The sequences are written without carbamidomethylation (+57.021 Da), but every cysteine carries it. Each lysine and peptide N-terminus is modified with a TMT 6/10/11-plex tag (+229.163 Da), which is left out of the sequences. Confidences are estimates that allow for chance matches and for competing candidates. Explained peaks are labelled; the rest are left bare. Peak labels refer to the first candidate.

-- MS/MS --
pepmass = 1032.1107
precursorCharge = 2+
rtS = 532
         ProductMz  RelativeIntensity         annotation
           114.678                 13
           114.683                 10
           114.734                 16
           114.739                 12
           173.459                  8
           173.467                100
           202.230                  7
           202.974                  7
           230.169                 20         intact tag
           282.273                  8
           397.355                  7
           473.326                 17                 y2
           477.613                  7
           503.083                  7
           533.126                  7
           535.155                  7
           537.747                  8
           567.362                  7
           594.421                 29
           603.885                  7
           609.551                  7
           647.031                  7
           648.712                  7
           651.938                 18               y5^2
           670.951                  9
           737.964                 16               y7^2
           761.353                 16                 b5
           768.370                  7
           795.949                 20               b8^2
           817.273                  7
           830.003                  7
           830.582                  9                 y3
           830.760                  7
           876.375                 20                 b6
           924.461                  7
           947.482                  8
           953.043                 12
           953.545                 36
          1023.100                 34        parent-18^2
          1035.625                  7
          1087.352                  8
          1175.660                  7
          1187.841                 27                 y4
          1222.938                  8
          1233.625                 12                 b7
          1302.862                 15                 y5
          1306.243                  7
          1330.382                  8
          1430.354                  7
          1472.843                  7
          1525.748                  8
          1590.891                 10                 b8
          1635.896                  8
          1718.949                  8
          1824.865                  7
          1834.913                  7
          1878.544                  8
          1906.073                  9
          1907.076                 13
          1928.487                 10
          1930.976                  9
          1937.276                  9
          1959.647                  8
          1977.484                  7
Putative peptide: TEEGDDKKPK
ID confidence: almost certain
Also possible: none
Elemental formula: C79[13C]16H159N17[15N]4O28 | Precursor mass error: -0.6 ppm | Intensity explained: 30% | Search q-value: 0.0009 | Source protein: Heat shock protein hsp90-like protein (CTHT_0068330, G0SH15) | Protein positions: 231-240 | Species: Chaetomium thermophilum | Residues whose order the peaks leave open: T1-E3, G4-D5, P9-K10

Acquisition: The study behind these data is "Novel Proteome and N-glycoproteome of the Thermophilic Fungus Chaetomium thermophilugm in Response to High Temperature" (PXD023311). Source organism: Thermochaetoides thermophila. Sample conditions: strain: CGMCC 3.17990; material: mycelium; medium: CCM medium; time: 3 days growth; temperature: 30, 50 and 55 °C mixed in one TMT set; fraction: 10. The enzyme used for digestion was trypsin. Acquisition: HCD on Q Exactive Plus.